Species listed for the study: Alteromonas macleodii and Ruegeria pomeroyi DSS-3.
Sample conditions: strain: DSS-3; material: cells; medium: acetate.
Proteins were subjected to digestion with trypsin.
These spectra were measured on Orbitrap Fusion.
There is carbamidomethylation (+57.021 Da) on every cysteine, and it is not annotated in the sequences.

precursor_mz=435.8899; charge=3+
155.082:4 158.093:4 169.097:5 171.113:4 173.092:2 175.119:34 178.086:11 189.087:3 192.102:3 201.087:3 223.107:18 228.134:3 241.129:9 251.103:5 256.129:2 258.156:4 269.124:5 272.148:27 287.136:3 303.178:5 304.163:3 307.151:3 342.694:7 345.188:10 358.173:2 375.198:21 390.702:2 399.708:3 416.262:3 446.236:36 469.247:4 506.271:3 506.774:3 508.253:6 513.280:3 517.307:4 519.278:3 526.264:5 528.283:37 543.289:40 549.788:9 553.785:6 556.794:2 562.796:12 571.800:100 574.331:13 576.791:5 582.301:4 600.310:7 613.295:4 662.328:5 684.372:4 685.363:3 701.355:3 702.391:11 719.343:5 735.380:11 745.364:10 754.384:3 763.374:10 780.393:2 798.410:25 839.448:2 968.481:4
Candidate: YSTRPGTPAAER - 99%
Modified residues: none; Mass error: +0.4 ppm; From protein: tRNA-2-methylthio-N(6)-dimethylallyladenosine synthase (miaB, Q5LLM0); Location: 339-350; Organism: Ruegeria pomeroyi; Observed mass: 1304.648 Da; Stretches of unproven order: T3-R4
Ions assigned:
- 571.80: y11++
- 543.29: y5
- 528.28: y10++
- 446.24: y4
- 175.12: y1
- 272.15: y5++
- 798.41: y8
- 375.20: y3
- 223.11: a2
- 562.80: y11-H2O++
- 735.38: a7
- 763.37: b7
- 345.19: int STR
- 745.36: b7-H2O
- 508.25: b4
- 662.33: b6
- 526.26: y5-NH3
- 169.10: int PA
- 251.10: b2
- 158.09: y1-NH3
- 469.25: y9-NH3++
- 258.16: int TR
- 155.08: int PG
- 701.36: y7
- 201.09: int AE
- 287.14: y2-NH3
- 399.71: y8++
- 519.28: y10-H2O++
- 304.16: y2
- 189.09: int ST
- 358.17: y3-NH3
- 173.09: int AE-CO
- 390.70: y8-H2O++
- 256.13: int PGT
- 780.39: y8-H2O